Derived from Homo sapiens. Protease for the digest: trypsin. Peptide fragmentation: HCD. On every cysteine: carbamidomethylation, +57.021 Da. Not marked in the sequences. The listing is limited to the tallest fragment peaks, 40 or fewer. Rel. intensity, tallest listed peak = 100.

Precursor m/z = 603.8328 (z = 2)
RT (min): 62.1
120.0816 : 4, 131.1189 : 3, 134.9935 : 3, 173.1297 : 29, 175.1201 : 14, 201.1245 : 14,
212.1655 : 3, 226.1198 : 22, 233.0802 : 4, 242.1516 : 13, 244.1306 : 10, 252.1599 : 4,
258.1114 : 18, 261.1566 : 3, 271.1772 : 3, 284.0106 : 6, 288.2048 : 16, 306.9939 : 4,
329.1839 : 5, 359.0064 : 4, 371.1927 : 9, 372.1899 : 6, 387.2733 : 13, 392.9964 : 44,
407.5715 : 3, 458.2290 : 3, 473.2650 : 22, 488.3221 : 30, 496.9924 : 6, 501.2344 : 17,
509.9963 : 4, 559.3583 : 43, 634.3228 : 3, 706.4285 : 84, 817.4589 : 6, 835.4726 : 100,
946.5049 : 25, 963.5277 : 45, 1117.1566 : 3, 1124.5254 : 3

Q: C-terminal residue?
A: That is arginine (R).

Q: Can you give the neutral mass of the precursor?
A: 1205.651 Da [(m/z − 1.00728) × 2].

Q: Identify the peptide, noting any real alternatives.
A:
#1 [Carbamyl]-SLQEFATVLR	very high

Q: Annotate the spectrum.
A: 120.0816 -> immonium F, 173.1297 -> int TV-CO, 175.1201 -> y1, 201.1245 -> int TV, 226.1198 -> b2-H2O, 242.1516 -> int LQ, 244.1306 -> b2, 258.1114 -> int QE, 271.1772 -> y2-NH3, 288.2048 -> y2, 371.1927 -> int LQE, 372.1899 -> b3, 387.2733 -> y3, 473.2650 -> y8-H2O^2, 488.3221 -> y4, 501.2344 -> b4, 559.3583 -> y5, 706.4285 -> y6, 817.4589 -> y7-H2O, 835.4726 -> y7, 946.5049 -> y8-NH3, 963.5277 -> y8